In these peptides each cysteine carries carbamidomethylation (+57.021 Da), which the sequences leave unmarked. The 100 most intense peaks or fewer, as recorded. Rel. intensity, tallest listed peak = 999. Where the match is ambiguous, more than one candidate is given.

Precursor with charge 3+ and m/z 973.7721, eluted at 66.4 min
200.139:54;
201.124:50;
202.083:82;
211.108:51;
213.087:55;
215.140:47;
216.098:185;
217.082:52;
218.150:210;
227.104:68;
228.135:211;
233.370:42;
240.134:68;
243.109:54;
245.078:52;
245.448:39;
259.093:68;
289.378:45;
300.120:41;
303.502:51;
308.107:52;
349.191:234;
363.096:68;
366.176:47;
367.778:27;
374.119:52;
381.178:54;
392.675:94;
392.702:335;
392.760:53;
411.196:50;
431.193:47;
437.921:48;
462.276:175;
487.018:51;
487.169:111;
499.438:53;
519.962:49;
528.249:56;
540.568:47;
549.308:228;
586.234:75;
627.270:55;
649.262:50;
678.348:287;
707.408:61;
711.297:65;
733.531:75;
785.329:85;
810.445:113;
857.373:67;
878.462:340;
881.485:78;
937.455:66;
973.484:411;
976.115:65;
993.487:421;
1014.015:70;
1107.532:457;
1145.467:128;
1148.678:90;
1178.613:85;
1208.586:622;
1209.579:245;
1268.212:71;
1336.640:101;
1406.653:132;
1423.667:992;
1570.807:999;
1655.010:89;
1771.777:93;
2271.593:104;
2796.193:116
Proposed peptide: INSNSQETSDCFISQTNDSLESLMAK (0.90)
Modifications: only the fixed ones
Molecular formula: C118H191N33O49S2
Calculated monoisotopic mass: 2918.2910 Da
Precursor error: +1.2 ppm
Share of listed intensity explained: 51%
Bond coverage: 12 of 25
Species: Schistosoma mansoni
Neutral mass: 2918.294 Da
Order not fixed by the main ion series: I1-N2, S3-I13, S19-L20, A25-K26
Interpreted peaks:
218.150: y2
349.191: y3
462.276: y4
549.308: y5
678.348: y6
878.462: y8
993.487: y9
1107.532: y10
1208.586: y11
1336.640: y12
1423.667: y13
228.135: b2
201.124: y2-NH3
1406.653: y13-NH3
211.108: b2-NH3
411.196: b4-H2O
627.270: b6-NH3
857.373: b8-NH3
200.139: a2
202.083: int. NS
216.098: int. SQ
217.082: int. ES
308.107: int. CF
363.096: int. SDC

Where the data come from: The sample comes from Schistosoma mansoni. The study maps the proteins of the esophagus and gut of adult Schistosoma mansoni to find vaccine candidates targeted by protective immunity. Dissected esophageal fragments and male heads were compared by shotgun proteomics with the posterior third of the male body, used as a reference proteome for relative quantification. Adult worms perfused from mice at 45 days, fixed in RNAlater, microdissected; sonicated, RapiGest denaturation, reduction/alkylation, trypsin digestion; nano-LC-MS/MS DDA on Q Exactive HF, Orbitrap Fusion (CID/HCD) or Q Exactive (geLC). Experimental condition: material: esophageal fragment; time: adult, 45 days after mouse infection. The protease here was trypsin.